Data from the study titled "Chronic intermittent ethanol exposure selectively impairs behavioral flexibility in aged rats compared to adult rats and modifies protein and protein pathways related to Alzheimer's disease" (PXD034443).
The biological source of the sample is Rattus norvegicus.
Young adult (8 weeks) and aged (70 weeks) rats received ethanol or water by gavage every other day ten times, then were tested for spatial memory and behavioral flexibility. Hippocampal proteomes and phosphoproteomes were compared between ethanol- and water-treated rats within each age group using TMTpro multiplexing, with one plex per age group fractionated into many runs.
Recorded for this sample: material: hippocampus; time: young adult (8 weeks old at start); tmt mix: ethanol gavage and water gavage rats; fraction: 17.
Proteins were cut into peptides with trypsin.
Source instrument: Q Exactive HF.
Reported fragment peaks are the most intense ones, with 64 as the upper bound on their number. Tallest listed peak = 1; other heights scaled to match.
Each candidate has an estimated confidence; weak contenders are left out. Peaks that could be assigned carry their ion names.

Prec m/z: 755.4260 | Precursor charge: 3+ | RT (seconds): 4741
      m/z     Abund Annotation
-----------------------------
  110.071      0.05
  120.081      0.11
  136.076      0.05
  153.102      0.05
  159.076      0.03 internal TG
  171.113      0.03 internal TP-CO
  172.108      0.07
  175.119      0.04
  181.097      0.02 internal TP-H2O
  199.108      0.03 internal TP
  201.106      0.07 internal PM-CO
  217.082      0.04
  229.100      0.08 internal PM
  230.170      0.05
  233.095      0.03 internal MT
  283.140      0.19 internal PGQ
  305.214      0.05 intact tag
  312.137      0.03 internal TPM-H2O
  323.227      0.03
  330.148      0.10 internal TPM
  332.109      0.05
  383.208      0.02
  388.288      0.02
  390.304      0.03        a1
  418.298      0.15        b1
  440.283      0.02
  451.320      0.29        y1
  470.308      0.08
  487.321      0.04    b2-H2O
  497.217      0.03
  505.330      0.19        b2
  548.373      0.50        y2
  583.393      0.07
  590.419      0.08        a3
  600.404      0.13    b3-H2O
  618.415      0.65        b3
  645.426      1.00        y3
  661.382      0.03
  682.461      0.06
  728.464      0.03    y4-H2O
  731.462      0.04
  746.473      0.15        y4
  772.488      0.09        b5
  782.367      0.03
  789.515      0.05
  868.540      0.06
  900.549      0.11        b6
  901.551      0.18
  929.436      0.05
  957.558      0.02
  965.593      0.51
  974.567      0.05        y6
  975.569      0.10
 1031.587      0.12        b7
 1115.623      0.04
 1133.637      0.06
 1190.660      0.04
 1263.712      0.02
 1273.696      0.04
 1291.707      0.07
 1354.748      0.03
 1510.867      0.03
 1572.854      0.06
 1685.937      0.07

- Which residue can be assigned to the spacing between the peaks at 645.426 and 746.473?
  They sit 101.047 apart, and that matches threonine (T) (residue mass 101.048).

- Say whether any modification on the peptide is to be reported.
  Yes, list a TMTpro tag on the N-terminus and a TMTpro tag on K16.

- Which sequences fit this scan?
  {"[TMTpro]-ISLPGQMTGTPMTPPK[TMTpro]": "99%"}

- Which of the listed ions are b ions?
  b1, b2, b3, b5, b6 and b7.

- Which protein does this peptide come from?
  Golgi reassembly stacking protein 2 (Gorasp2, A0A8I6A616), residues 213 to 228.